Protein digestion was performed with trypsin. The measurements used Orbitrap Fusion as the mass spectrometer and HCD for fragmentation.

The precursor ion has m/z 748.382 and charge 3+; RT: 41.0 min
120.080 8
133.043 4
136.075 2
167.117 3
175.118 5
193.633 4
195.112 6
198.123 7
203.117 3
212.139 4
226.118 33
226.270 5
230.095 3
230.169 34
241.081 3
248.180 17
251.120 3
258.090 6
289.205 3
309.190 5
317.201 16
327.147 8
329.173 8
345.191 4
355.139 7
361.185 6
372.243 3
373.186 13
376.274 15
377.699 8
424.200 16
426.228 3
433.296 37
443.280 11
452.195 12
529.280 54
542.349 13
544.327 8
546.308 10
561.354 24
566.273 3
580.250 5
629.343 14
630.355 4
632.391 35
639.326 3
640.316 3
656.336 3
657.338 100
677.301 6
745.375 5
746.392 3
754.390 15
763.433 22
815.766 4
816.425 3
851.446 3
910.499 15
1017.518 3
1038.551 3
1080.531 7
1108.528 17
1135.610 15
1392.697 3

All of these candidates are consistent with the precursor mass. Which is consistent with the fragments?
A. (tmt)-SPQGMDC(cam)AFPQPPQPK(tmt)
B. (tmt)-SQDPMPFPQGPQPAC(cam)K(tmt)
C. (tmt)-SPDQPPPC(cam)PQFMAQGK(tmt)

C, sequence (tmt)-SPDQPPPC(cam)PQFMAQGK(tmt). Ion types: b and y; matched: 2 for A, 3 for B and 16 for C.

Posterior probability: 0.99
Assignments: 120.080: Imm-F; 133.043: Imm-C(cam); 167.117: int. PP-CO; 195.112: int. PP; 198.123: int. QP-CO; 226.118: int. QP; 230.095: int. PC(cam)-CO; 230.169: cleaved tag; 258.090: int. PC(cam); 289.205: a1+; 317.201: b1+; 355.139: int. PPC(cam); 373.186: int. PQF; 376.274: y1+; 433.296: y2+; 452.195: int. PPPC(cam); 529.280: b3+; 544.327: y3-NH3+; 561.354: y3+; 580.250: int. PPC(cam)PQ; 629.343: a4+; 632.391: y4+; 639.326: b4-H2O+; 640.316: b4-NH3+; 657.338: b4+; 677.301: int. PPPC(cam)PQ; 745.375: y11++; 754.390: b5+; 763.433: y5+; 851.446: b6+; 910.499: y6+; 1038.551: y7+; 1080.531: a8+; 1108.528: b8+; 1135.610: y8+; 1392.697: y10+